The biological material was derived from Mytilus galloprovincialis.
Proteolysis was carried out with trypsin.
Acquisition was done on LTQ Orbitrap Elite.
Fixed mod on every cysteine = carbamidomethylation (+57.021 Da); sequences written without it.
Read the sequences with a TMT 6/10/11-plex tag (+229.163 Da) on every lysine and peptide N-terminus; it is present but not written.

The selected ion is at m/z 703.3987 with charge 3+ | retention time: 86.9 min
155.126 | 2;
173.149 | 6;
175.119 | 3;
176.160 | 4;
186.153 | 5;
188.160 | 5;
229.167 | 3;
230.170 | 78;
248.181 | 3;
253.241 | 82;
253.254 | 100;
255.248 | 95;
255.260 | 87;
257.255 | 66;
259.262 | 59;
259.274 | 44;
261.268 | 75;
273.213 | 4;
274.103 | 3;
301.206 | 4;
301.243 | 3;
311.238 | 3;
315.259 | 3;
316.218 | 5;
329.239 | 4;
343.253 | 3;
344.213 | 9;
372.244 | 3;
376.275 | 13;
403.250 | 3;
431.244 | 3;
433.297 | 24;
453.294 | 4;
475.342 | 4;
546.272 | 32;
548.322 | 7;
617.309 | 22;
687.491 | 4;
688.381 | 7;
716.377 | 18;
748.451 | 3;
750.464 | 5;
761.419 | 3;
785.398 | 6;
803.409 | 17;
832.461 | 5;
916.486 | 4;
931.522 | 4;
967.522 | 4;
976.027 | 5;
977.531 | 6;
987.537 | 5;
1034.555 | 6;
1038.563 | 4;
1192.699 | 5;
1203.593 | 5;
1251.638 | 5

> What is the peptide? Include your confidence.
NSDAVSIATDKDGK (firm)

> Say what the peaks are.
230.170: tag ion; 316.218: a1; 344.213: b1; 376.275: y1; 403.250: a2; 431.244: b2; 433.297: y2; 453.294: y4²⁺; 546.272: b3; 548.322: y3; 617.309: b4; 688.381: a5; 716.377: b5; 785.398: b6-H2O; 803.409: b6; 916.486: b7; 987.537: b8; 1192.699: y7

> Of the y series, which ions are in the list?
y1, y2, y3, y4 and y7.

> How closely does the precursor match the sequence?
The calculated value is m/z 703.3983, and the resulting error is +0.6 ppm.